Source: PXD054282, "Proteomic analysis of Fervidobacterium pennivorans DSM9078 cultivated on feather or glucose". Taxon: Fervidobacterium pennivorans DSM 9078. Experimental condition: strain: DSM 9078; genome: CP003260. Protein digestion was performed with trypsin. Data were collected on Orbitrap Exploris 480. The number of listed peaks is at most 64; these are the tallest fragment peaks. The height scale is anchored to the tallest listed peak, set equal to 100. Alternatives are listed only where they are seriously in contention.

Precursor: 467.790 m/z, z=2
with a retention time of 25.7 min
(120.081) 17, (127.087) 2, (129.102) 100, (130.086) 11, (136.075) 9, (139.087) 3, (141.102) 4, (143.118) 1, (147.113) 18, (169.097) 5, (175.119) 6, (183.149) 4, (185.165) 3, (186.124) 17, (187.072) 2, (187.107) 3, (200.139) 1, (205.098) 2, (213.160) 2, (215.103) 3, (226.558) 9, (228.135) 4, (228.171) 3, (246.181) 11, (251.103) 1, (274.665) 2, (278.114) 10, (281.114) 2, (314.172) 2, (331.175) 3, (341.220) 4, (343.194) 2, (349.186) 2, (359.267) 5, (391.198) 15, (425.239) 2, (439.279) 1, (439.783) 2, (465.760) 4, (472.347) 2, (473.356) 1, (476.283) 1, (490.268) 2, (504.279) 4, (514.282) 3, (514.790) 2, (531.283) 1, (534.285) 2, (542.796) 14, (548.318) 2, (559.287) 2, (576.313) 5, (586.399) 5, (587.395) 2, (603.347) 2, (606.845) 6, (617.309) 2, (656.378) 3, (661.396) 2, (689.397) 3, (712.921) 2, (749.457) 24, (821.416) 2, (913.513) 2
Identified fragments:
mz,ion
147.113,y1 +K
246.181,y2 +V
359.267,y3 +I
472.347,y4 +I
749.457,y6 +YN
439.279,y7²⁺ +K
186.124,b2 +GK
349.186,b3 +Y
576.313,b5 +NI
689.397,b6 +I
129.102,y1-H2O
130.086,y1-NH3
228.171,y2-H2O
169.097,b2-NH3
331.175,b3-H2O
559.287,b5-NH3
548.318,a5
341.220,internal NII
391.198,internal YNI
504.279,internal YNII
136.075,immonium Y
Rank 1: GKYNIIVK [confident]
Modifications: none
Elemental formula: C44H75N11O11
Monoisotopic mass: 933.5648 Da
Matched intensity: 63%
Backbone bonds with an ion: 7 of 7
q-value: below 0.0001
Protein: Fibronectin type-III domain-containing protein (Ferpe_1845, H9UEF3)
Taxon: Fervidobacterium pennivorans
Order not shown by the fragments: none